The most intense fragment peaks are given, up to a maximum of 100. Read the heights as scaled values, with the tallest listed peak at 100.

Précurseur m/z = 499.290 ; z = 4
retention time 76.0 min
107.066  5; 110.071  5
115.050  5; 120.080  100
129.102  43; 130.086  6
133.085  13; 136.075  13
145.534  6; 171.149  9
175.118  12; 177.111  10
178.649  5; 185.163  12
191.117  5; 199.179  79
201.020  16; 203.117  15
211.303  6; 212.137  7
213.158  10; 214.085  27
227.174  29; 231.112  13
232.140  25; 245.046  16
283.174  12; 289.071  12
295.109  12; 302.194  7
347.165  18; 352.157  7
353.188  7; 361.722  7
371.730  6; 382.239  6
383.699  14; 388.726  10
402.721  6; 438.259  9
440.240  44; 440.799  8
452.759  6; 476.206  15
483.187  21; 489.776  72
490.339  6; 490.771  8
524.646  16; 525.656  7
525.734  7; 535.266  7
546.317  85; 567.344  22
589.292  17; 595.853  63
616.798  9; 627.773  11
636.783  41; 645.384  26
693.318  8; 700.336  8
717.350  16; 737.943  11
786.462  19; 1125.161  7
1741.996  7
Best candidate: FM[Oxidation]KPGKVVLVLAGRYSGR
Confidence in the match: near certain, 99%
Modifications: oxidation on M2
Molecular formula: C91H152N26O22S
Precursor neutral mass: 1993.131 Da
Residues the ladder does not order: F1-M2, G5-K6, A12-S16
Fragment assignments: Imm-F 120.080, y10^2+ 546.317, y9^2+ 489.776, y11^2+ 595.853, y8^2+ 440.240, y12^2+ 645.384, y2 232.140, y16^3+ 567.344, y15^2+ 786.462, y15^3+ 524.646, y7^2+ 383.699, Imm-Y 136.075, b2-CH4SO 231.112, int. VL-CO 185.163, b2 295.109, y1 175.118, int. KPG 283.174, y14^2+ 737.943, int. VL 213.158, b6^2+ 353.188, int. PGKV 382.239, b7^2+ 402.721

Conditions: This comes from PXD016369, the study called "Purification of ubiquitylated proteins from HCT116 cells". The sample derives from Homo sapiens. The study asks which proteins become ubiquitylated when human colon carcinoma cells are exposed to hyperosmotic stress. HCT116 cells were treated with 0.2 M sucrose for 0, 15 or 30 min in two biological replicate experiments, and di-Gly (ubiquitin remnant) peptides were profiled label-free. Sample details: strain: HCT116; material: cells; health: colon carcinoma; treatment: untreated; dose: 0 M; time: 0 min; extract: di-Gly peptide enrichment of TUBE-captured ubiquitylated proteins. Digest: trypsin. Instrument | Q Exactive.